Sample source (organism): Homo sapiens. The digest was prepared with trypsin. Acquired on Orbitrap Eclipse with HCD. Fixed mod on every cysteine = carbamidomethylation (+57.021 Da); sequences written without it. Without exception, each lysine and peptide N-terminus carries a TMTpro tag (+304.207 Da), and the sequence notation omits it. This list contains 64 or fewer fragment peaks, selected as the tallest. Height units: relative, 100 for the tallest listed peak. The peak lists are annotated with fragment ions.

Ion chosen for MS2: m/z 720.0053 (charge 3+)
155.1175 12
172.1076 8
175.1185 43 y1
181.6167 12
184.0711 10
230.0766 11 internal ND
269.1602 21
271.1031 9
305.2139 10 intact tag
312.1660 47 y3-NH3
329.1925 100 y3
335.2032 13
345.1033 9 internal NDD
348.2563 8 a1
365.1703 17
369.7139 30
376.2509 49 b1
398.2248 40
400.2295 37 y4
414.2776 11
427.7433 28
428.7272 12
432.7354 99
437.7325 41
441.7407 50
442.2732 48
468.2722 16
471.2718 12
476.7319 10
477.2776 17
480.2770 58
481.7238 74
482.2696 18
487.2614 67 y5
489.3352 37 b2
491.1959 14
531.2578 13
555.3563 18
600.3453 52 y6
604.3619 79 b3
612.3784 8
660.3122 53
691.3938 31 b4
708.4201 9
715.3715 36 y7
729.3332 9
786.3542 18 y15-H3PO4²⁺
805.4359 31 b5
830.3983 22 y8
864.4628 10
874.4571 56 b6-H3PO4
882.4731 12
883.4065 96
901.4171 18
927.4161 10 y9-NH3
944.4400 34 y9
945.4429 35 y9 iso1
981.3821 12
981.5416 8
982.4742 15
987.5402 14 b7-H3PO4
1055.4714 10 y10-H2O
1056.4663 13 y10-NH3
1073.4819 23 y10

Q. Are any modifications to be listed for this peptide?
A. Yes, report phosphorylation on S6.

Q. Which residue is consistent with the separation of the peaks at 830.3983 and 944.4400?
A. Observed difference: 114.0417. Matching residue: asparagine (N). Residue mass: 114.0429.

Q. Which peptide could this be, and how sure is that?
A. ALDSNS[Phospho]LENDDLSAPGR, 0.98